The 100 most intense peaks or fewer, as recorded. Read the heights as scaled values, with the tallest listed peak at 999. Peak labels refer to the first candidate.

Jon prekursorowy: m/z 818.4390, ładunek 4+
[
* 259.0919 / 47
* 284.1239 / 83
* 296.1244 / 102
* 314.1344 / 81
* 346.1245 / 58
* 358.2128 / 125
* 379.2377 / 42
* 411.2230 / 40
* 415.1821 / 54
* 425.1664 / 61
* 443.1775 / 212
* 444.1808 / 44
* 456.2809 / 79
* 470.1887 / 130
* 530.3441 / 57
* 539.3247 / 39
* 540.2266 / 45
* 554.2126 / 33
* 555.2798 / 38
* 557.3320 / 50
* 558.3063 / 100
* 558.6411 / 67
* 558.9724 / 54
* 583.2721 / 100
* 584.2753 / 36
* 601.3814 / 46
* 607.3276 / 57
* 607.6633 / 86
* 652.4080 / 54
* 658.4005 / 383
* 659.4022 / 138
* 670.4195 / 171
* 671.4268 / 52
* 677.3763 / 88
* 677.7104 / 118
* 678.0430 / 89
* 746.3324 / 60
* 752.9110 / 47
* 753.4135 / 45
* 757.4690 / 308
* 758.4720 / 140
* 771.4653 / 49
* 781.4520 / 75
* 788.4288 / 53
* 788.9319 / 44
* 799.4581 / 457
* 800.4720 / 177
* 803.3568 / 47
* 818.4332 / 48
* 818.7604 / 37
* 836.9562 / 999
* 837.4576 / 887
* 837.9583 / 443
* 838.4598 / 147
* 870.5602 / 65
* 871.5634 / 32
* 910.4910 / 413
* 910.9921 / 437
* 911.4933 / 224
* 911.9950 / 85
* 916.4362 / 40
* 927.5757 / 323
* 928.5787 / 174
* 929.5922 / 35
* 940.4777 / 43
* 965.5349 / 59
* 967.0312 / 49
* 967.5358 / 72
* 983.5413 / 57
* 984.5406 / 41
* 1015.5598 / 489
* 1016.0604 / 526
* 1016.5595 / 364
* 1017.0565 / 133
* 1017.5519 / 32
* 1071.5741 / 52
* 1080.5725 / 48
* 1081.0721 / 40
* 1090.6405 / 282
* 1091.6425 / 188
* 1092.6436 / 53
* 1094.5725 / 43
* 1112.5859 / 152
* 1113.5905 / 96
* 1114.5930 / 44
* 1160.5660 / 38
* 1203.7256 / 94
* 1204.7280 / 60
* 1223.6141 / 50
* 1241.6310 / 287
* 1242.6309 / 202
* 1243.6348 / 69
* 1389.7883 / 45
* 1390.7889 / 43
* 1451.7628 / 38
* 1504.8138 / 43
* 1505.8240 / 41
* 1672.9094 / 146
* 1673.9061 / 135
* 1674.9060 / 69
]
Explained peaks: y4 (530.34), y5 +A (601.38), y6 +G (658.40), y7 +V (757.47), y7++ (379.24), y8 +I (870.56), y9 +G (927.58), y10 +Y (1090.64), y11 +L (1203.73), y12 +E[Carbamidomethyl] (1389.79), y13 +D (1504.81), y13++ (752.91), y14++ +A (788.43), y15 +P (1672.91), y15++ (836.96), y15+++ (558.31), y16++ +F (910.49), y16+++ (607.33), y17++ +L (967.03), y18++ +P (1015.56), y18+++ (677.38), b4 (456.28), b5 +T (557.33), b6 +I (670.42), b7 +E (799.46), b9 +PS (983.54), b10 +E (1112.59), b11 +E (1241.63), b13 +PL (1451.76), y19-NH3++ (1071.57), b5-H2O (539.32), b6-H2O (652.41), b7-H2O (781.45), b9-H2O (965.53), b10-H2O (1094.57), b11-H2O (1223.61), a7 (771.47), precursor++++ (818.43), internal-EE (259.09), internal-PAD (284.12), internal-EPS-H2O (296.12), internal-EPS (314.13), internal-SEE (346.12), internal-PLF (358.21), internal-DE[Carbamidomethyl]L (415.18), internal-EPSE (443.18), internal-PADE[Carbamidomethyl] (470.19), internal-PADE[Carbamidomethyl]L (583.27), internal-PADE[Carbamidomethyl]LY (746.33), internal-EPSE isotope (444.18), y15+++ isotope (558.64), y15+++ 2nd isotope (558.97), internal-PADE[Carbamidomethyl]L isotope (584.28), y16+++ isotope (607.66), y6 isotope (659.40), b6 isotope (671.43), y18+++ isotope (677.71), y18+++ 2nd isotope (678.04), y13++ isotope (753.41), y7 isotope (758.47), y14++ isotope (788.93), y15++ isotope (837.46), y15++ 2nd isotope (837.96), y15++ 3rd isotope (838.46), y8 isotope (871.56), y16++ isotope (910.99), y16++ 2nd isotope (911.49), y16++ 3rd isotope (912.00), y9 isotope (928.58), y17++ isotope (967.54), b9 isotope (984.54), y18++ isotope (1016.06), y18++ 2nd isotope (1016.56), y18++ 3rd isotope (1017.06), y10 isotope (1091.64), y10 2nd isotope (1092.64), b10 isotope (1113.59), b10 2nd isotope (1114.59), y11 isotope (1204.73), b11 isotope (1242.63), b11 2nd isotope (1243.63), y12 isotope (1390.79), y13 isotope (1505.82), y15 isotope (1673.91), y15 2nd isotope (1674.91)
Match: KLDVTIEPSEEPLFPADE[Carbamidomethyl]LYGIVGANLKR
Confidence in the match: good
Not ruled out: none found
Monoisotopic mass: 3269.7184 Da
Intensity explained: 94%
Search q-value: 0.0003
Protein match: Methylcrotonoyl-CoA carboxylase beta chain, mitochondrial (MCCC2, Q9HCC0)
Measured neutral mass: 3269.727 Da

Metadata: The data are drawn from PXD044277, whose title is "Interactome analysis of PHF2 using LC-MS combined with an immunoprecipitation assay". Sample organism: Homo sapiens. Experimental condition: strain: HepG2; material: cells; genotype: overexpression of Flag/SBP-tagged PHF2; extract: streptavidin affinity pull-down; treatment: bait: Flag/SBP-PHF2. Enzyme: trypsin. The peptide ions were fragmented by HCD; the mass spectrometer was Q Exactive.